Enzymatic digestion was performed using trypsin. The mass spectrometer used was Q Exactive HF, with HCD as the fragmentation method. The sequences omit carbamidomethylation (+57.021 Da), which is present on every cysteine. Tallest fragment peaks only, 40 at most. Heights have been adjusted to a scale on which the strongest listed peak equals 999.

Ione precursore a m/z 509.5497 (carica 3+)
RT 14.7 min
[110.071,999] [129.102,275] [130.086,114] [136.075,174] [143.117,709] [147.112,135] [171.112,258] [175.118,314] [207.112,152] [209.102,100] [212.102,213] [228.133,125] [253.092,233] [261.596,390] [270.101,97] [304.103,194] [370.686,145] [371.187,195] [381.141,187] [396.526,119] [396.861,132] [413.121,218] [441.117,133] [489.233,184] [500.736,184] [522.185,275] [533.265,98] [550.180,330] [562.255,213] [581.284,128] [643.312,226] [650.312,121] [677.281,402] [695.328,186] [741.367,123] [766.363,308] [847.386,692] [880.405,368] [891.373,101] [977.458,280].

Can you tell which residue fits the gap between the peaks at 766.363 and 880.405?
The gap comes to 114.042. The residue that fits is asparagine (N), residue mass 114.043.

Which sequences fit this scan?
HDCHPNANCFVR (very strong, 99%)

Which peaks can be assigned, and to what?
H immonium 110.071
y7 880.405
b4 550.180
y1 175.118
y6 766.363
y8 977.458
a4 522.185
b2 253.092
b3 413.121
b6^2+ 381.141
y5 695.328
y8^2+ 489.233
y4 581.284